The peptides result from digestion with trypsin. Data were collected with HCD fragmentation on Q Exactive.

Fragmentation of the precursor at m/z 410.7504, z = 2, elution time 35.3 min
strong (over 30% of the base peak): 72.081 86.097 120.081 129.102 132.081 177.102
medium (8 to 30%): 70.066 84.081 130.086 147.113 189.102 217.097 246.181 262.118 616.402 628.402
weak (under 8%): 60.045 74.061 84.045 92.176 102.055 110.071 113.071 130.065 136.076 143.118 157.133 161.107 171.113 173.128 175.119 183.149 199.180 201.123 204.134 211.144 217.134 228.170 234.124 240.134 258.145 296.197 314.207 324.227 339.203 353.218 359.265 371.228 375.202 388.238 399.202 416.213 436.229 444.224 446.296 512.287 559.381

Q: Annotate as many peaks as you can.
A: 147.113 y1, 246.181 y2, 359.265 y3, 446.296 y4, 559.381 y5, 616.402 y6, 262.118 b2, 375.202 b3, 129.102 y1-H2O, 130.086 y1-NH3, 228.170 y2-H2O, 444.224 b4-H2O, 177.102 a1, 234.124 a2, 143.118 int(GL-CO), 171.113 int(GL), 173.128 int(LS-CO), 201.123 int(LS), 240.134 int(GLS-H2O), 258.145 int(GLS), 296.197 int(LSL-H2O), 314.207 int(LSL), 371.228 int(GLSL), 60.045 imm. S, 72.081 imm. V, 84.081 imm. K-NH3, 86.097 imm. L/I, 120.081 imm. F

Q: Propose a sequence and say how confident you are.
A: (+57.02)-FGLSLVK 0.90

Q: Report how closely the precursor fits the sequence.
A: That is an error of +1.0 ppm, since the calculated m/z is 410.7500.

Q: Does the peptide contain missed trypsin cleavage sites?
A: No, none.

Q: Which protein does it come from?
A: Malate dehydrogenase (mdh, B6EL39), residues 234 to 240.

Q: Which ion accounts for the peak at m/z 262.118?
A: m/z 262.118 is labelled b2, which refers to the first 2 residues (FG), charge 1+.